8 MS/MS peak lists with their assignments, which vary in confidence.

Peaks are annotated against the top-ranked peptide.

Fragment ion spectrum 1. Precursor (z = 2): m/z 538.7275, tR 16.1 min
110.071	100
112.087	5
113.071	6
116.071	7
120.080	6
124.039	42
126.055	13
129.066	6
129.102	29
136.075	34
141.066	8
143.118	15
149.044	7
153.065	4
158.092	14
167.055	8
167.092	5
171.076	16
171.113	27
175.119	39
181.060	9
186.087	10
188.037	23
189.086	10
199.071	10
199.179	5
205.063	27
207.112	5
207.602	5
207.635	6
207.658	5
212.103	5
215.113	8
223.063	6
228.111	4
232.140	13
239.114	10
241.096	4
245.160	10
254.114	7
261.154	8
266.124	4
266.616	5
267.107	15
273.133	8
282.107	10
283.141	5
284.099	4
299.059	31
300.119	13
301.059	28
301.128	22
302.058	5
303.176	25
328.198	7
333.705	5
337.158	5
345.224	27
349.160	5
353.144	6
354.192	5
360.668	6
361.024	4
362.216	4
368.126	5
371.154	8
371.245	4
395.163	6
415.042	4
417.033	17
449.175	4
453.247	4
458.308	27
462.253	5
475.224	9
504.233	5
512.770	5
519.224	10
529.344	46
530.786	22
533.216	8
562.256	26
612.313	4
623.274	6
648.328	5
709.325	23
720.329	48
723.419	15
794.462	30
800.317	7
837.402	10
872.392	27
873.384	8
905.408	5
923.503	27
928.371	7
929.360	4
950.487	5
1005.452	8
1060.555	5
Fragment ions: 175.119 y1, 303.176 y3, 475.224 y5, 562.256 y6, 709.325 y7, 872.392 y8, 205.063 b2, 368.126 b3, 158.092 y1-NH3, 141.066 b2-CH4SO, 112.087 imm(R-NH3), 120.080 imm(F), 136.075 imm(Y)
Possible sequences:
1) GM[Oxidation]YFSGDGAR | high, 99%
Theoretical neutral mass: 1075.4393 Da
Precursor error: +1.1 ppm
Order not fixed by the main ion series: G1-M2, G6-D7, G8-A9

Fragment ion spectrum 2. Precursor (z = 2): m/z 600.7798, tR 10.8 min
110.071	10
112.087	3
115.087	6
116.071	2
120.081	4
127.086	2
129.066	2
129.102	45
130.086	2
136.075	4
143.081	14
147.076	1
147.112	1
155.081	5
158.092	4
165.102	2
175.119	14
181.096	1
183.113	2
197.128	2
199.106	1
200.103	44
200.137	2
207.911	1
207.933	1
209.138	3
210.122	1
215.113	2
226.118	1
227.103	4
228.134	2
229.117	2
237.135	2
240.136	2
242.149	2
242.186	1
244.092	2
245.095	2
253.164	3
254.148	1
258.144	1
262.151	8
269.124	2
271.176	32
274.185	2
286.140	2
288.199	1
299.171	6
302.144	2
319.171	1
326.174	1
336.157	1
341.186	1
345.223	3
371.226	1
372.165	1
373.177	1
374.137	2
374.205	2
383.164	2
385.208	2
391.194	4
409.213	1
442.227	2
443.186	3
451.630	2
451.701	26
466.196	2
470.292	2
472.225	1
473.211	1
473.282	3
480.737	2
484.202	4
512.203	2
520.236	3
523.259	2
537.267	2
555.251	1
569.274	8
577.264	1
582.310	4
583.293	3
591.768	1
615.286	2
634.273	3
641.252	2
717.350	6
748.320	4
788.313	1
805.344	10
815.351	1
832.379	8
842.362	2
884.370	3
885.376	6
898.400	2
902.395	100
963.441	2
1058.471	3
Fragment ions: 175.119 y1, 262.151 y2, 391.194 y3, 520.236 y4, 634.273 y5, 748.320 y6, 805.344 y7, 902.395 y8, 451.701 y8++, 143.081 b2, 200.103 b3, 299.171 b4, 158.092 y1-NH3, 788.313 y7-NH3, 885.376 y8-NH3, 443.186 y8-NH3++, 115.087 a2, 271.176 a4, 127.086 internal PG-CO, 129.066 internal AG, 155.081 internal PG, 197.128 internal VP, 228.134 internal AGV, 244.092 internal NE, 254.148 internal GVP, 269.124 internal PGN, 383.164 internal PGNN, 641.252 internal PGNNEE, 112.087 imm(R-NH3)
Possible sequences:
1) AAGVPGNNEESR | fairly high, 90%
Theoretical neutral mass: 1199.5531 Da
Precursor error: -6.7 ppm
Order not fixed by the main ion series: none

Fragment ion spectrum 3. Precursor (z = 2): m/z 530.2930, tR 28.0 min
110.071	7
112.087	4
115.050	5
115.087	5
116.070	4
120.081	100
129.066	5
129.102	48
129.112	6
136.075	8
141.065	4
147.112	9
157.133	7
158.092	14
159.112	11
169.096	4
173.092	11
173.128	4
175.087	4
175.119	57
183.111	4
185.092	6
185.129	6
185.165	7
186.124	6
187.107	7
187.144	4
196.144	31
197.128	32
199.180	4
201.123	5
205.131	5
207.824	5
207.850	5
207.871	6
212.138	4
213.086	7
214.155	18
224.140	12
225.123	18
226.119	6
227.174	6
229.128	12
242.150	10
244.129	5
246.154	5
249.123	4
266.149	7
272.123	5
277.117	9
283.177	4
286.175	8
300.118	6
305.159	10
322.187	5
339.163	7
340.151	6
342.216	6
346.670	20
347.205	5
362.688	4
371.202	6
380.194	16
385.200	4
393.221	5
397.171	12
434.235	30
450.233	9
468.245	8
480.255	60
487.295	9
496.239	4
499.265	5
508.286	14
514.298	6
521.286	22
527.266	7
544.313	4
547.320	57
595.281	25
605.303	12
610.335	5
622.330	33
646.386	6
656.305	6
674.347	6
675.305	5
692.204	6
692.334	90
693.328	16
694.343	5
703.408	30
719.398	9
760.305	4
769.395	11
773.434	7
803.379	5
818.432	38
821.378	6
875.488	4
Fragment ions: 175.119 y1, 246.154 y2, 347.205 y3, 434.235 y4, 547.320 y5, 646.386 y6, 703.408 y7, 818.432 y8, 242.150 b2, 158.092 y1-NH3, 229.128 y2-NH3, 224.140 b2-H2O, 225.123 b2-NH3, 339.163 b3-H2O, 340.151 b3-NH3, 397.171 b4-NH3, 496.239 b5-NH3, 214.155 a2, 521.286 precursor-H2O++, 272.123 internal DGV, 112.087 imm(R-NH3), 129.112 imm(R)
Possible sequences:
1) QLDGVLSTAR | high, 99%
Theoretical neutral mass: 1058.5720 Da
Precursor error: -0.5 ppm
Order not fixed by the main ion series: Q1-L2

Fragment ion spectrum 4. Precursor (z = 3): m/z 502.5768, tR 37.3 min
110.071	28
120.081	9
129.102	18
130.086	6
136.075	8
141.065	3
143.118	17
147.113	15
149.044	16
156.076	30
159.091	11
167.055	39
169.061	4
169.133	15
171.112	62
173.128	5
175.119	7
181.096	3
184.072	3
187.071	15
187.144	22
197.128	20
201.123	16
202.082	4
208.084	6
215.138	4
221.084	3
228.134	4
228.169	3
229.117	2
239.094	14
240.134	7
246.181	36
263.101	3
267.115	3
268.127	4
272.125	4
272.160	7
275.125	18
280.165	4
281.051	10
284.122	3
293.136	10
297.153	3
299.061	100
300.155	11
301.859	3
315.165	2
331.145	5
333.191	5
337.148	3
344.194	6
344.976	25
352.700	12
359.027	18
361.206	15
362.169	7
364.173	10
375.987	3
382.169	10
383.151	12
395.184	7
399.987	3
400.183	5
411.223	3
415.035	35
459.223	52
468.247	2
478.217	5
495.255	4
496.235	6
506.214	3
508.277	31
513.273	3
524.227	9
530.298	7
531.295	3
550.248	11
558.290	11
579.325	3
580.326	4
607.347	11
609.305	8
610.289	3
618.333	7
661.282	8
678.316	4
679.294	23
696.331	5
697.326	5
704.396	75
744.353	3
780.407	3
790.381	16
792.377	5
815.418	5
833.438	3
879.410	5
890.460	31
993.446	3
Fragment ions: 156.076 y1, 293.136 y2, 364.173 y3, 550.248 y4, 679.294 y5, 792.377 y6, 879.410 y7, 993.446 y8, 400.183 b4, 513.273 b5, 275.125 y2-H2O, 661.282 y5-H2O, 331.145 y5-H2O++, 169.061 b2-NH3, 268.127 b3-NH3, 382.169 b4-H2O, 383.151 b4-NH3, 495.255 b5-H2O, 496.235 b5-NH3, 609.305 b6-H2O, 610.289 b6-NH3, 696.331 b7-H2O, 110.071 imm(H), 159.091 imm(W)
Possible sequences:
1) QGVDINSIEWAHH | medium, 65%
2) QGVDLNSIEWAHH | very low, 30%
The I/L forms fit the peaks equally well.

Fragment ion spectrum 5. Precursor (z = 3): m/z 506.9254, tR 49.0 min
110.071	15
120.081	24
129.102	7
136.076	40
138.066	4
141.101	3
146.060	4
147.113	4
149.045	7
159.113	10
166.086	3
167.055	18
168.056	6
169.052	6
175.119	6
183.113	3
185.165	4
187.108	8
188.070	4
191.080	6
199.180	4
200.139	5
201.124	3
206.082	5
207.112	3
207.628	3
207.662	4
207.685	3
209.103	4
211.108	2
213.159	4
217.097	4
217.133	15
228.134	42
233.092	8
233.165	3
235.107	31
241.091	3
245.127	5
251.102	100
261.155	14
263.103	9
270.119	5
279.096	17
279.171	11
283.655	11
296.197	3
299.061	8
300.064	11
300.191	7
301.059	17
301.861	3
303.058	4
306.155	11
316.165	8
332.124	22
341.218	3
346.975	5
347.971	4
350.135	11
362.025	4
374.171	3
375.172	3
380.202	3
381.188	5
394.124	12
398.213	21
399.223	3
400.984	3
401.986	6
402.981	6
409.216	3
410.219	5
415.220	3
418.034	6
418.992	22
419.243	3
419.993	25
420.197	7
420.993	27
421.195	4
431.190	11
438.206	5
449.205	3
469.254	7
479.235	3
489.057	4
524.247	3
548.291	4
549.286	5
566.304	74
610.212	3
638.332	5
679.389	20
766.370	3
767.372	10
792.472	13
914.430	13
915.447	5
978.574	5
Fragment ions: 147.113 y1, 261.155 y2, 398.213 y3, 469.254 y4, 566.304 y5, 283.655 y5++, 679.389 y6, 792.472 y7, 978.574 y9, 279.096 b2, 394.124 b3, 129.102 y1-H2O, 380.202 y3-H2O, 381.188 y3-NH3, 610.212 b5-H2O, 251.102 a2, 300.191 internal SVL, 306.155 internal PAH, 332.124 internal DFS-H2O, 350.135 internal DFS, 419.243 internal LPAH, 420.197 internal PAHN, 449.205 internal DFSV, 110.071 imm(H), 120.081 imm(F), 136.076 imm(Y)
Possible sequences:
1) DYDFSVLLPAHNK | high, 99%
Theoretical neutral mass: 1517.7514 Da
Precursor error: +1.9 ppm
Order not fixed by the main ion series: D1-Y2, S5-V6

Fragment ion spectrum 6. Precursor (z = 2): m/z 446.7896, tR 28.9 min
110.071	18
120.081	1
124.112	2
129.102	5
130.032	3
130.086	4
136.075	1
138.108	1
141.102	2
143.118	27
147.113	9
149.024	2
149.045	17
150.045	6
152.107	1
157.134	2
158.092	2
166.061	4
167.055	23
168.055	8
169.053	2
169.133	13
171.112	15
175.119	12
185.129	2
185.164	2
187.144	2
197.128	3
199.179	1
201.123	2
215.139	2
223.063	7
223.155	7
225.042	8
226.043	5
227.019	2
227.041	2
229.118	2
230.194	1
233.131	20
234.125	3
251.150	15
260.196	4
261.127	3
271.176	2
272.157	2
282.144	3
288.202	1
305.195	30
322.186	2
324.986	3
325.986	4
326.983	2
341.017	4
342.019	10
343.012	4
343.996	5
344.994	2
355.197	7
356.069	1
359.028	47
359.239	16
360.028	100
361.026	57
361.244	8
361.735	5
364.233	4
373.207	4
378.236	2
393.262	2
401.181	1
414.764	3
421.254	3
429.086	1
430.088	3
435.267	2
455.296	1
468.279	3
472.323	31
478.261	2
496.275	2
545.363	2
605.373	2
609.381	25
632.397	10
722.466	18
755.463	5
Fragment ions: 175.119 y1, 288.202 y2, 359.239 y3, 472.323 y4, 609.381 y5, 305.195 y5++, 722.466 y6, 361.735 y6++, 171.112 b2, 421.254 b4, 605.373 b6, 158.092 y1-NH3, 271.176 y2-NH3, 455.296 y4-NH3, 143.118 a2, 393.262 a4, 322.186 internal HIA, 364.233 internal LHI, 435.267 internal LHIA, 110.071 imm(H)
Possible sequences:
1) AVLHIALR | high, 99%
Theoretical neutral mass: 891.5654 Da
Precursor error: -0.9 ppm
Order not fixed by the main ion series: A1-V2

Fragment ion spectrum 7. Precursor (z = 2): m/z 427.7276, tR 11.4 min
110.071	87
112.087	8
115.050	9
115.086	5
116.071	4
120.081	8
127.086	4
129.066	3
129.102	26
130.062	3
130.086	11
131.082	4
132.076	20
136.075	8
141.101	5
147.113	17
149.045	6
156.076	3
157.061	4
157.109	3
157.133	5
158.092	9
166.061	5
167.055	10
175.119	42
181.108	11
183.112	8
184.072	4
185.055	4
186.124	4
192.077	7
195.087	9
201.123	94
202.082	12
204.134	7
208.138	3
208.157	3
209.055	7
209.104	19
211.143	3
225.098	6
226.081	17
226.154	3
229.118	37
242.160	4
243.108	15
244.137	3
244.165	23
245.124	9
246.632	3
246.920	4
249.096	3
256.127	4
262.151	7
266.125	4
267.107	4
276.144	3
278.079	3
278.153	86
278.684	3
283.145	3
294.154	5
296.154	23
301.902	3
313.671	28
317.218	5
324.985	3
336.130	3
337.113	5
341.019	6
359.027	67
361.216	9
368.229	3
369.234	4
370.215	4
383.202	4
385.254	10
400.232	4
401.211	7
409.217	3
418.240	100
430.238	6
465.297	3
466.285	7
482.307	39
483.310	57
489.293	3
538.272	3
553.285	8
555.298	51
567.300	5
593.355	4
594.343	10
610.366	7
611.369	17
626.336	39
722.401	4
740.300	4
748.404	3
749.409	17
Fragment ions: 175.119 y1, 262.151 y2, 361.216 y3, 418.240 y4, 555.298 y5, 278.153 y5++, 626.336 y6, 313.671 y6++, 370.215 y7++, 229.118 b2, 157.109 y1-H2O, 158.092 y1-NH3, 244.137 y2-H2O, 245.124 y2-NH3, 400.232 y4-H2O, 401.211 y4-NH3, 538.272 y5-NH3, 201.123 a2, 181.108 internal AH-CO, 195.087 internal HG, 209.104 internal AH, 266.125 internal AHG, 294.154 internal HGV, 110.071 imm(H), 112.087 imm(R-NH3)
Possible sequences:
1) DLAHGVSR | medium, 65%
2) DIAHGVSR | very low, 30%
The I/L forms fit the peaks equally well.

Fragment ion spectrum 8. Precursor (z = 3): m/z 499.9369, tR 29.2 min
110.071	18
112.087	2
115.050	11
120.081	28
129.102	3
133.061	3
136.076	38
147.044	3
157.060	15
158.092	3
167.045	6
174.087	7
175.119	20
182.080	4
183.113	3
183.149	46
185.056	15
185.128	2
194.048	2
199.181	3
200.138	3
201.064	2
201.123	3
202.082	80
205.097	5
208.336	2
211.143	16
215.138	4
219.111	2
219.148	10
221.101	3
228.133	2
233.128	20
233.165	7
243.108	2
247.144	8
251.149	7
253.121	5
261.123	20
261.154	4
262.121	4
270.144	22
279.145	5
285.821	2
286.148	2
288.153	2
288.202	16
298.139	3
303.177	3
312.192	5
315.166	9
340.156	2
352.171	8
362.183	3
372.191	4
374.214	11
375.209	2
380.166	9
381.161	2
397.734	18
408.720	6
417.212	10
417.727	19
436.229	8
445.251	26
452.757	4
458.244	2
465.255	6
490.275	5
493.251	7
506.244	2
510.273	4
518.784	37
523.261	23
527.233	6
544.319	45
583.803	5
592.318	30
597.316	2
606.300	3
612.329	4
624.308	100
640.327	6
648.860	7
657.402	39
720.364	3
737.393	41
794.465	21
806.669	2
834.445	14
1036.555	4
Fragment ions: 175.119 y1, 303.177 y2, 374.214 y3, 445.251 y4, 544.319 y5, 657.402 y6, 794.465 y7, 397.734 y7++, 490.275 y9++, 1036.555 y10, 518.784 y10++, 592.318 y11++, 648.860 y12++, 202.082 b2, 315.166 b3, 158.092 y1-NH3, 286.148 y2-NH3, 510.273 y10-NH3++, 583.803 y11-NH3++, 185.056 b2-NH3, 298.139 b3-NH3, 174.087 a2, 115.050 internal GG, 200.138 internal NL-CO, 205.097 internal FG, 228.133 internal NL, 243.108 internal GGQ, 251.149 internal HL, 380.166 internal GGQH, 436.229 internal GQHL, 110.071 imm(H), 112.087 imm(R-NH3), 120.081 imm(F)
Possible sequences:
1) SNLFGGQHLVAAQR | high, 99%
Theoretical neutral mass: 1496.7848 Da
Precursor error: +2.7 ppm
Order not fixed by the main ion series: S1-N2, G6-Q7

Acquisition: The digesting enzyme was trypsin. Recorded with HCD fragmentation (instrument: Q Exactive).